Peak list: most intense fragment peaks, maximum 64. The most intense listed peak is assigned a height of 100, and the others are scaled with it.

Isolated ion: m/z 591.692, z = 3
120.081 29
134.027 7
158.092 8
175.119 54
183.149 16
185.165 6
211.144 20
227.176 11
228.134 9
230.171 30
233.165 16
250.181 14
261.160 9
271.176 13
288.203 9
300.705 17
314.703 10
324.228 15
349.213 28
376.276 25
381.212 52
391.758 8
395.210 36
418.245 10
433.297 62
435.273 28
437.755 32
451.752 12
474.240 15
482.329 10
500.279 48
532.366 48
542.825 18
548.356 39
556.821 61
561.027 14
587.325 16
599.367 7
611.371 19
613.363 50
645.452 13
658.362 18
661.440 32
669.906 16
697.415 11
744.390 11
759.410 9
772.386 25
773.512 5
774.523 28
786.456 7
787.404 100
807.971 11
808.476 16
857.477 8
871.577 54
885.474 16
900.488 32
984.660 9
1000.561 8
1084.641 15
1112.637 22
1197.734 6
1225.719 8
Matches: no confident match

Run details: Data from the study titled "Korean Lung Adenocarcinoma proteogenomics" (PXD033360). This sample is of Homo sapiens origin. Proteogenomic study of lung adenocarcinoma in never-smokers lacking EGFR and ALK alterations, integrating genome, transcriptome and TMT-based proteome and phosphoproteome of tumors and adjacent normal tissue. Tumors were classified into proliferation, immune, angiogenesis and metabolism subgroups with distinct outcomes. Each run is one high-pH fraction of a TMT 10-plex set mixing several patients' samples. Sample conditions: material: lung tissue; clinical group: never-smoker lung adenocarcinoma without EGFR or ALK alteration; extract: tryptic peptides, high-pH reversed-phase fraction, global proteome; fraction: 23. Protease for the digest: trypsin. Instrument: Q Exactive, HCD.